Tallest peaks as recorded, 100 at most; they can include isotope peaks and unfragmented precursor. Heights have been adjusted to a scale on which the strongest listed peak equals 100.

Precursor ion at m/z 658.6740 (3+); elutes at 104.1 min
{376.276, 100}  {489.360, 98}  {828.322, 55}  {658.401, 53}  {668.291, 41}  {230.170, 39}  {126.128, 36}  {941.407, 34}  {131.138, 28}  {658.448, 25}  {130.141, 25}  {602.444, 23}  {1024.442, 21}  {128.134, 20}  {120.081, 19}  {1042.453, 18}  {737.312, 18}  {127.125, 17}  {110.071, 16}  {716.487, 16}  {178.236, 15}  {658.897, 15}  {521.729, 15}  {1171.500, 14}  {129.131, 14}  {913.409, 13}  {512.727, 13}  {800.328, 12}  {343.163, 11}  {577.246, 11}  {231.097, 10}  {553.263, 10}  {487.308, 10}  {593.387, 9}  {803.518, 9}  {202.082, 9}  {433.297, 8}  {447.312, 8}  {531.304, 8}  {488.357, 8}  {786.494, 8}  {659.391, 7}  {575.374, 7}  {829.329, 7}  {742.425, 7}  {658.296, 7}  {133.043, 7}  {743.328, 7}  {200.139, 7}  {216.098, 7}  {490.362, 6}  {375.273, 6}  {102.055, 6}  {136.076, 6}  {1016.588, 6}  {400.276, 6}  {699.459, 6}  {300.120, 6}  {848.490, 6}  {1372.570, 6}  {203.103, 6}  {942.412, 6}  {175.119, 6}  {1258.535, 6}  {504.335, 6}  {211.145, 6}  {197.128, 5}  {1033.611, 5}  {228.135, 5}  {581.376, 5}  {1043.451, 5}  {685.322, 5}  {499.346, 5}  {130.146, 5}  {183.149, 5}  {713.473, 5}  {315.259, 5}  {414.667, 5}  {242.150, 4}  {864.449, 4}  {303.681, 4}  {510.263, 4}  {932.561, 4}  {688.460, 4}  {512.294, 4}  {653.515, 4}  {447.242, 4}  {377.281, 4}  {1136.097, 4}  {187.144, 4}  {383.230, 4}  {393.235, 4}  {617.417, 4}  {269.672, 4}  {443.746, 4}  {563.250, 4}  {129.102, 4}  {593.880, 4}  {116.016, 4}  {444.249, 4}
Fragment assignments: 376.276 y1, 489.360 y2, 828.322 b4, 668.291 b3, 230.170 cleaved tag, 126.128 tag reporter, 941.407 b5, 131.138 tag reporter, 130.141 tag reporter, 602.444 y3, 1024.442 b6-H2O, 128.134 tag reporter, 1042.453 b6, 127.125 tag reporter, 716.487 y4, 1171.500 b7, 129.131 tag reporter, 913.409 a5, 800.328 a4, 231.097 internal-TE, 553.263 b2, 803.518 y5, 202.082 internal-SN, 786.494 y5-NH3, 829.329 b4 iso1, 133.043 C(cam) immonium, 200.139 internal-NL-CO, 490.362 y2 iso1, 102.055 E immonium, 136.076 Y immonium, 1016.588 y7-NH3, 699.459 y4-NH3, 1372.570 b9, 203.103 internal-TE-CO, 942.412 b5 iso1, 1258.535 b8, 1033.611 y7, 228.135 internal-NL, 1043.451 b6 iso1, 130.146 tag reporter, 932.561 y6, 377.281 y1 iso1, 393.235 b1
Top hit: [TMT6plex]-YC[Carbamidomethyl]DC[Carbamidomethyl]LTESNLIK[TMT6plex], high
Chemical formula: C79[13C]8H142N18[15N]2O27S2; Monoisotopic mass: 1973.0004 Da; Mass error: -0.1 ppm; Share of listed intensity explained: 63%; Protein match: Protein-glutamine gamma-glutamyltransferase 2 (TGM2, A0ABI7XYT1); Species: Felis catus; Residues whose order the peaks leave open: none

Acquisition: Taxonomy: Felis catus. The sample: material: kidney medulla. Digested with trypsin. Instrument for these spectra: Orbitrap Fusion Lumos.